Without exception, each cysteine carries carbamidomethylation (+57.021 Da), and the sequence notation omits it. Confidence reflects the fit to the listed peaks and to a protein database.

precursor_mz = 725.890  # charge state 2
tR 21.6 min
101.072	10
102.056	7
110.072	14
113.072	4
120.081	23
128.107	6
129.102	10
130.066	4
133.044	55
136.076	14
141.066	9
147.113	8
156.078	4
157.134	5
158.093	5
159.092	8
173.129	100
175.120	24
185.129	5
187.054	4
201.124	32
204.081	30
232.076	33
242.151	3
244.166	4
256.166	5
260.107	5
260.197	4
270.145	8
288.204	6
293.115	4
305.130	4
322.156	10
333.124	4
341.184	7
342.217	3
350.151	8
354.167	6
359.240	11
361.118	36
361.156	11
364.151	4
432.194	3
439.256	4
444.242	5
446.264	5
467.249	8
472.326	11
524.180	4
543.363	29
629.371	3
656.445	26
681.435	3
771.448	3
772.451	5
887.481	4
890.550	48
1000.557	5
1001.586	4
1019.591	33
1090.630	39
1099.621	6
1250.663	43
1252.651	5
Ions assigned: 175.120 y1 | 288.204 y2 | 359.240 y3 | 472.326 y4 | 543.363 y5 | 656.445 y6 | 890.550 y8 | 1019.591 y9 | 1090.630 y10 | 1250.663 y11 | 201.124 b2 | 361.156 b3 | 432.194 b4 | 158.093 y1-NH3 | 342.217 y3-NH3 | 1001.586 y9-H2O | 173.129 a2 | 157.134 int(AI-CO) | 185.129 int(AI) | 204.081 int(CA-CO) | 232.076 int(CA) | 256.166 int(AIA) | 260.107 int(VC) | 293.115 int(EY) | 361.118 int(CAE) | 364.151 int(AEY) | 524.180 int(CAEY) | 102.056 immonium E | 133.044 immonium C(cam) | 136.076 immonium Y
Sequences that fit:
1. TVCAEYAIALALR | confident
Modified residues: only the fixed ones | Chemical formula: C64H107N17O19S | Calculated mass: 1449.7650 Da | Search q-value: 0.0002 | Protein match: Exosome RNA helicase MTR4 (MTREX, P42285) | Measured neutral mass: 1449.765 Da | Residues the ladder does not order: T1-V2, Y6-A7

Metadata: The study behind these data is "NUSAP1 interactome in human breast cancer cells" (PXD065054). This sample is of Homo sapiens origin. Recorded for this sample: strain: MDA-MB-231; material: cell lysate; genotype: stable Flag-NUSAP1 expression; health: triple-negative breast cancer; treatment: MG132; dose: 10 µM; time: 6 h; extract: anti-Flag immunoprecipitation. Proteins were cut into peptides with trypsin. Mass spectrometer: Q Exactive HF. Fragmentation method: HCD.